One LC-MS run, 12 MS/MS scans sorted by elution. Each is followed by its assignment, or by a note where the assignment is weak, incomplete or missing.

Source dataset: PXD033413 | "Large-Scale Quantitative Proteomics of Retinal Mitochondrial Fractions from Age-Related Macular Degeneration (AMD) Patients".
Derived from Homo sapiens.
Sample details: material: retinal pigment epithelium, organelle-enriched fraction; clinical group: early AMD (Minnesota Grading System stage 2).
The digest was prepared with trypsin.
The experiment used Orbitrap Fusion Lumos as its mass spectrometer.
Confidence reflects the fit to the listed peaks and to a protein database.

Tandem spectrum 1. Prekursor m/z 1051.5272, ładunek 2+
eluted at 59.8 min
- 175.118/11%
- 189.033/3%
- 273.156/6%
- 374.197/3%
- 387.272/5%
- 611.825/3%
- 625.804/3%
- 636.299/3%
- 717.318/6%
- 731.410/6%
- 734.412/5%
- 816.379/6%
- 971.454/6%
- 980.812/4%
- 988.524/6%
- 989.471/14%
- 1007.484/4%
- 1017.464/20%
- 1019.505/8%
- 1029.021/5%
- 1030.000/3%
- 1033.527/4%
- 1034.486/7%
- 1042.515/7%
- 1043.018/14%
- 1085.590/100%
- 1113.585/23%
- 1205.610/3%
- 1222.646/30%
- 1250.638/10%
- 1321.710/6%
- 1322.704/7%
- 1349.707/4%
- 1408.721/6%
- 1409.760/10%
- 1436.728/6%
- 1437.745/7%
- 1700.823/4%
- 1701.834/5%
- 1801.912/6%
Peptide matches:
  GSGVTTYS[+27.9949]VHPGTVQSELVR: doubtful
Annotated peaks: 175.118 [y1]; 387.272 [y3]; 611.825 [y11++]; 731.410 [y6]; 988.524 [y9]; 1017.464 [b10]; 1042.515 [prec-H2O++]; 1043.018 [prec-NH3++]; 1085.590 [y10]; 1205.610 [y11-NH3]; 1222.646 [y11]; 1321.710 [y12]; 1322.704 [y12 13C]; 1436.728 [y13]; 1700.823 [y15]; 1701.834 [y15 13C]; 1801.912 [y16]

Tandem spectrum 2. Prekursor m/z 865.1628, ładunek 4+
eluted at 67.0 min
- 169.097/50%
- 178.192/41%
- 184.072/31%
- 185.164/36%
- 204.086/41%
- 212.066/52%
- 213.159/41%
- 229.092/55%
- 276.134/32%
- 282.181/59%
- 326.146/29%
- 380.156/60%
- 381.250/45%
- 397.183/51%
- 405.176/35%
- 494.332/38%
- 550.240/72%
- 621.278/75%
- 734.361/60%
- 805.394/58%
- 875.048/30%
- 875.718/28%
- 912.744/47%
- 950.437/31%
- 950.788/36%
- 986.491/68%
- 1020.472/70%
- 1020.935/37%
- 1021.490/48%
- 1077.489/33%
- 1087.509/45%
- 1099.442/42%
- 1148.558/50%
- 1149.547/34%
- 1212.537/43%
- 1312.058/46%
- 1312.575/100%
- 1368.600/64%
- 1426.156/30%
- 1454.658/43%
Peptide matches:
  NNPAIVIIGNNGQIHYD[-18.0106]HQNDGASQALASC[+57.0215]QR: doubtful
  NNPAIVIIGNNGQIHYDHQND[-18.0106]GASQALASC[+57.0215]QR: doubtful
Annotated peaks for the leading candidate: 169.097 [internal PA]; 185.164 [internal IV-CO]; 212.066 [b2-NH3]; 213.159 [internal IV]; 229.092 [b2]; 282.181 [internal PAI]; 326.146 [b3]; 380.156 [b4-NH3]; 381.250 [internal PAIV]; 397.183 [b4]; 494.332 [internal PAIVI]; 550.240 [y4]; 621.278 [y5]; 734.361 [y6]; 805.394 [y7]; 875.048 [y24+++]; 912.744 [y25+++]; 950.437 [y26+++]; 1020.472 [y9]; 1148.558 [y11]; 1312.058 [y24++]; 1368.600 [y25++]

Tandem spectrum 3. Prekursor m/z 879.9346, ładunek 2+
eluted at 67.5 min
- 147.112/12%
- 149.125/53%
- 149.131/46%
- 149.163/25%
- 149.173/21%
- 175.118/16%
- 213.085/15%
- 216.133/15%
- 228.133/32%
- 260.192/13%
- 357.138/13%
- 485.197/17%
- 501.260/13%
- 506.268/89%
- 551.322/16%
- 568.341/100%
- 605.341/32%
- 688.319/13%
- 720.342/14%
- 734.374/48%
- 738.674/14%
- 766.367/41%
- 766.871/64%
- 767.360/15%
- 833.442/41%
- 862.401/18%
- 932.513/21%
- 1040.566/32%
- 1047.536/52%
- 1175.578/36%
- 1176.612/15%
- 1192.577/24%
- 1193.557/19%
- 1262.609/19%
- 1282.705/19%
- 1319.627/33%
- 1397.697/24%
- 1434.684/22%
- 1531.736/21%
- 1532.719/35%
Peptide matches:
  INPDGSQS[+27.9949]VVEVPYAR: fairly confident
Elemental formula: C76H119N21O27
Stretches of unproven order: I1-N2, P13-A15
Annotated peaks: 175.118 [y1]; 228.133 [b2]; 357.138 [internal PDGS]; 485.197 [internal PDGSQ]; 506.268 [y4]; 605.341 [y5]; 734.374 [y6]; 766.367 [y14++]; 766.871 [y14++ 13C]; 833.442 [y7]; 932.513 [y8]; 1047.536 [y9]; 1175.578 [y10]; 1262.609 [y11]; 1319.627 [y12]; 1434.684 [y13]; 1531.736 [y14]

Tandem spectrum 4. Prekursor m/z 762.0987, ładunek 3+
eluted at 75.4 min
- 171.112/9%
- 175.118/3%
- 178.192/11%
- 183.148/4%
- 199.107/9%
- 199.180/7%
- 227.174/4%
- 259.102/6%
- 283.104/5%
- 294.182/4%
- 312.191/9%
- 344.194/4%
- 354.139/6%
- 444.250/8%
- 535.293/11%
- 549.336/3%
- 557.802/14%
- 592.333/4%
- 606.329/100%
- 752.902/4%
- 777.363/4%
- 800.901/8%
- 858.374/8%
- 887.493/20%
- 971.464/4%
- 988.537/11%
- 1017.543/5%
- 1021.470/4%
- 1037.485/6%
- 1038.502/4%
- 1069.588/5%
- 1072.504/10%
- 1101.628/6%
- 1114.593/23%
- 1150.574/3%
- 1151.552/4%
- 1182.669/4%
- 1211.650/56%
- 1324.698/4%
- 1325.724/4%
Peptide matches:
  RPLM[+15.9949]VLGSQALLTPTSADKLR with an M+1 precursor: fairly confident
Elemental formula: C99H175N29O30S
Stretches of unproven order: R1-A10, P14-L20
Annotated peaks: 175.118 [y1]; 444.250 [y8++]; 535.293 [b10++]; 887.493 [y8]; 988.537 [y9]; 1069.588 [b10]; 1101.628 [y10]; 1182.669 [b11]

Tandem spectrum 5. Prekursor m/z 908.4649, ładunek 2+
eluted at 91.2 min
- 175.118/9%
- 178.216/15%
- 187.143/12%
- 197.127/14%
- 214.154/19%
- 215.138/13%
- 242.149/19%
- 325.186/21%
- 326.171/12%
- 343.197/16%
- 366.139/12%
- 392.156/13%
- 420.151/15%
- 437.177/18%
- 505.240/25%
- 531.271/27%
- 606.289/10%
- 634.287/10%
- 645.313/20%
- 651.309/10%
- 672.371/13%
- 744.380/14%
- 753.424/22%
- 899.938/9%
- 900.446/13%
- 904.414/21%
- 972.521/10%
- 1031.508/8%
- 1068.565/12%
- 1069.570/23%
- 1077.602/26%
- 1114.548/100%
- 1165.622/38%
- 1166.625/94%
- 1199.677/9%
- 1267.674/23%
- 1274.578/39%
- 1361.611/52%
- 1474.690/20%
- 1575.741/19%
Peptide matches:
  D[-18.0106]GPNALTPPPTTPEWIK: doubtful
Annotated peaks: 366.139 [b4]; 420.151 [b5-NH3]; 437.177 [b5]; 634.287 [b7-NH3]; 651.309 [b7]; 672.371 [y5]; 1068.565 [y9]; 1165.622 [y10]

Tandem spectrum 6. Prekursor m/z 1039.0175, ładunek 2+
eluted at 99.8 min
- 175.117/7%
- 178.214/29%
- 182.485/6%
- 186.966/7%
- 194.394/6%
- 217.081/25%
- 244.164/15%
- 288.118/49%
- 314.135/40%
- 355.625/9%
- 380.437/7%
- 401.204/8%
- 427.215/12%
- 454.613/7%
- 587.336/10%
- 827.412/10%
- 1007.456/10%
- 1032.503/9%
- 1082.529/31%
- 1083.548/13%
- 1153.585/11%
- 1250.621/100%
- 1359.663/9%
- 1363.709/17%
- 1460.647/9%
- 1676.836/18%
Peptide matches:
  SEALPTDLPAPS[+27.9949]APDLTEPK: doubtful
Annotated peaks: 217.081 [b2]; 244.164 [y2]; 288.118 [b3]; 314.135 [internal PTD]; 401.204 [b4]; 427.215 [internal LPTD]; 587.336 [y5]; 827.412 [b8]; 1082.529 [y10]; 1153.585 [y11]; 1250.621 [y12]; 1363.709 [y13]; 1676.836 [y16]

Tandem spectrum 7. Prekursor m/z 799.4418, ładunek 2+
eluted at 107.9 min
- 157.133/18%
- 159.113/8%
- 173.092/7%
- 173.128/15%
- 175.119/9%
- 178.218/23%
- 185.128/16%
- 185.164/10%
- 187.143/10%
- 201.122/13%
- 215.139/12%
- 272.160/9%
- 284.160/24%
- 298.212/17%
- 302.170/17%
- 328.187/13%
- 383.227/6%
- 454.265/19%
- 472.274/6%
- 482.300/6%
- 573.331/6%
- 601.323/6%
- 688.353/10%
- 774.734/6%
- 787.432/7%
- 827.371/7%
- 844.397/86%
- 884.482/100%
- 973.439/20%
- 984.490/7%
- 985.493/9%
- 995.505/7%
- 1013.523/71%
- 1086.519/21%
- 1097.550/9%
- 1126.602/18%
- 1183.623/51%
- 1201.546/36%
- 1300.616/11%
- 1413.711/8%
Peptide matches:
  SLTLGIEPVS[+27.9949]PTSLR: tentative
  SLTLGIEPVSPTS[+27.9949]LR: doubtful
  SLTLGIEPVSPT[+27.9949]SLR: doubtful
Annotated peaks for the leading candidate: 173.128 [a2]; 175.119 [y1]; 187.143 [internal LT-CO]; 201.122 [b2]; 215.139 [internal LT]; 272.160 [internal TLG]; 284.160 [b3-H2O]; 302.170 [b3]; 454.265 [b5-H2O]; 472.274 [b5]; 573.331 [y5]; 688.353 [y6]; 787.432 [y7]; 884.482 [y8]; 995.505 [y9-H2O]; 1013.523 [y9]; 1126.602 [y10]; 1183.623 [y11]

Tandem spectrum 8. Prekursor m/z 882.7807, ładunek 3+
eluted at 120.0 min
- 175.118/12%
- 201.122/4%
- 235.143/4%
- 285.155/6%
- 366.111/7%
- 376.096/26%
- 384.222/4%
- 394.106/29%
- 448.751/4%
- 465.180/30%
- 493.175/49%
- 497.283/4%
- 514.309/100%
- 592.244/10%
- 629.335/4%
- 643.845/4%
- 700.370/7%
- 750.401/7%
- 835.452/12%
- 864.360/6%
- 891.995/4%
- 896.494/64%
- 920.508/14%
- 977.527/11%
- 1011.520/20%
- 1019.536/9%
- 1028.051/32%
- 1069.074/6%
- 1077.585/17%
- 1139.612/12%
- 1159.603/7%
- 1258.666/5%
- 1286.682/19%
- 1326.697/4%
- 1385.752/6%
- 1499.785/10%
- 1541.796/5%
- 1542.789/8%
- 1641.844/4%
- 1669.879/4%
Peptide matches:
  C[+39.9949]SYVVTNGLGINVFKDPVADPNKR: leaning
Annotated peaks: 175.118 [y1]; 201.122 [internal VT]; 285.155 [internal NGL]; 366.111 [a3]; 376.096 [b3-H2O]; 384.222 [internal GINV]; 394.106 [b3]; 448.751 [y8++]; 465.180 [a4]; 493.175 [b4]; 497.283 [y4-NH3]; 514.309 [y4]; 592.244 [b5]; 629.335 [y5]; 643.845 [y11++]; 700.370 [y6]; 750.401 [y13++]; 835.452 [y15++]; 864.360 [b8]; 891.995 [y16++]; 896.494 [y8]; 920.508 [y17++]; 977.527 [y18++]; 1011.520 [y9]; 1019.536 [y19-NH3++]; 1028.051 [y19++]; 1069.074 [y20-NH3++]; 1077.585 [y20++]; 1139.612 [y10]; 1286.682 [y11]; 1385.752 [y12]; 1499.785 [y13]

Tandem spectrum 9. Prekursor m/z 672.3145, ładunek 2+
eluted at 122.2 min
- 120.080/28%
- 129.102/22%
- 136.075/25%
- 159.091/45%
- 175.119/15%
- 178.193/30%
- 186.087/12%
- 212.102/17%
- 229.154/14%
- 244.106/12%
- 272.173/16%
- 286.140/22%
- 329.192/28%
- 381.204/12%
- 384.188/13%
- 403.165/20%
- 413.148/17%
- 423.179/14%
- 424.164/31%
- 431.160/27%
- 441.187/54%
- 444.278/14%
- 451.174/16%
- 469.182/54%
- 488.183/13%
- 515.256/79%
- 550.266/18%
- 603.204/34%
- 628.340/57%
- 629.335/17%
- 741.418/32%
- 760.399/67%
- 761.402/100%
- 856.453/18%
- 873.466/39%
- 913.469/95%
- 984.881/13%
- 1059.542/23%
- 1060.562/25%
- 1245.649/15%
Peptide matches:
  C[+39.9949]SSLGDLLGEGPR: leaning
Annotated peaks: 175.119 [y1]; 272.173 [y2]; 286.140 [internal LGD]; 329.192 [y3]; 403.165 [a4]; 413.148 [b4-H2O]; 431.160 [b4]; 488.183 [b5]; 515.256 [y5]; 603.204 [b6]; 628.340 [y6]; 741.418 [y7]; 856.453 [y8]; 913.469 [y9]

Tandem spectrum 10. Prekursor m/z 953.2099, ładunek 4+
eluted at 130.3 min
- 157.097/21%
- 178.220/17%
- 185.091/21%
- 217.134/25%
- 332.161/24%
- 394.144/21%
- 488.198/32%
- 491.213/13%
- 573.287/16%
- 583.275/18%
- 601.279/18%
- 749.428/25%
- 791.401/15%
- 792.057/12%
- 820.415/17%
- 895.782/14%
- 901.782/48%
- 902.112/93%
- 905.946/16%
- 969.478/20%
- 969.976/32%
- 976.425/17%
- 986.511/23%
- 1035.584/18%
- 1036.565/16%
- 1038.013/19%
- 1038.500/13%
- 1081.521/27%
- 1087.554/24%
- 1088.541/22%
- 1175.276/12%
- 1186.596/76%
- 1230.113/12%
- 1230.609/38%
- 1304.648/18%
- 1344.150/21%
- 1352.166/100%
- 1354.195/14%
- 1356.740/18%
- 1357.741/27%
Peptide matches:
  SPSTDIFDMIPFSPISHQSSMPTRN[+0.9840]GTQPPPVPSR: leaning
Annotated peaks: 157.097 [a2]; 185.091 [b2]; 332.161 [internal PFS]; 394.144 [internal FDM]; 488.198 [b5]; 491.213 [internal DIFD]; 573.287 [a6]; 583.275 [b6-H2O]; 601.279 [b6]; 749.428 [y7]; 791.401 [y22+++]; 820.415 [y23+++]; 901.782 [y25+++]; 902.112 [y25+++ 13C]; 969.478 [y18++]; 969.976 [y18++ 13C]; 976.425 [b9-H2O]; 1038.013 [y19++]; 1081.521 [y20++]; 1186.596 [y22++]; 1230.113 [y23++]; 1352.166 [y25++]

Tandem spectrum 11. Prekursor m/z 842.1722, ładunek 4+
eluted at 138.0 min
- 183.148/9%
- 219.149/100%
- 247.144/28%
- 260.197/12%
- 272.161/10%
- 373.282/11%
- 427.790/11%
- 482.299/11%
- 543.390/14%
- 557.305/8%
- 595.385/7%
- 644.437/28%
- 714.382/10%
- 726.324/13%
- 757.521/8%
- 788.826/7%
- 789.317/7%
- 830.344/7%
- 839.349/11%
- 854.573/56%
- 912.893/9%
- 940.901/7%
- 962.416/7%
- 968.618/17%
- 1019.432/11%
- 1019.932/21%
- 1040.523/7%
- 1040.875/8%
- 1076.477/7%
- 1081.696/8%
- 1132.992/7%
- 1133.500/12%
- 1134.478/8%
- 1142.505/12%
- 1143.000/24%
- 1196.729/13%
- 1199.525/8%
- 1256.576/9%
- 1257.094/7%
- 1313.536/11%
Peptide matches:
  FVSAIEGMHPN[+0.9840]QEDHETFVDINPLTGIILK: tentative
  FVSAIEGMHPNQ[+0.9840]EDHETFVDINPLTGIILK: doubtful
Annotated peaks for the leading candidate: 219.149 [a2]; 247.144 [b2]; 260.197 [y2]; 272.161 [internal SAI]; 373.282 [y3]; 427.790 [y8++]; 482.299 [internal PLTGI]; 543.390 [y5]; 595.385 [internal PLTGII]; 644.437 [y6]; 757.521 [y7]; 854.573 [y8]; 962.416 [b17++]; 968.618 [y9]; 1040.523 [y28+++]; 1076.477 [b19-H2O++]; 1081.696 [y10]; 1134.478 [b20-NH3++]; 1143.000 [b20++]; 1196.729 [y11]

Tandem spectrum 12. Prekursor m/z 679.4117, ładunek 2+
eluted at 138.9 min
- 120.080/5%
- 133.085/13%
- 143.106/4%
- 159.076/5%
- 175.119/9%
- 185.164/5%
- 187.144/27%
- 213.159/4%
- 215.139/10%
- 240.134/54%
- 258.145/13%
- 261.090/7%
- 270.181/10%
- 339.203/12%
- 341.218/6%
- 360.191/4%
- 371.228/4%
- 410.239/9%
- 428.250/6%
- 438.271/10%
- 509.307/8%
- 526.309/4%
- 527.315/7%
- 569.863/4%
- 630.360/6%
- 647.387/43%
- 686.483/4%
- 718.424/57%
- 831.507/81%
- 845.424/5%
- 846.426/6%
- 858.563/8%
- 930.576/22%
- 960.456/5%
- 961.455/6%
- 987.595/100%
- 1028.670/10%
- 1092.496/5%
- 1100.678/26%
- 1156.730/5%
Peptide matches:
  ASVLGVLAPYVLR: confident
Elemental formula: C64H108N16O16
Stretches of unproven order: A1-S2, P9-L12
Annotated peaks: 159.076 [b2]; 175.119 [y1]; 185.164 [internal VL-CO]; 213.159 [internal VL]; 240.134 [b3-H2O]; 258.145 [b3]; 270.181 [internal VLG]; 341.218 [internal GVLA]; 360.191 [internal PYV]; 371.228 [b4]; 410.239 [b5-H2O]; 428.250 [b5]; 509.307 [b6-H2O]; 527.315 [b6]; 630.360 [y5-NH3]; 647.387 [y5]; 718.424 [y6]; 831.507 [y7]; 930.576 [y8]; 987.595 [y9]; 1100.678 [y10]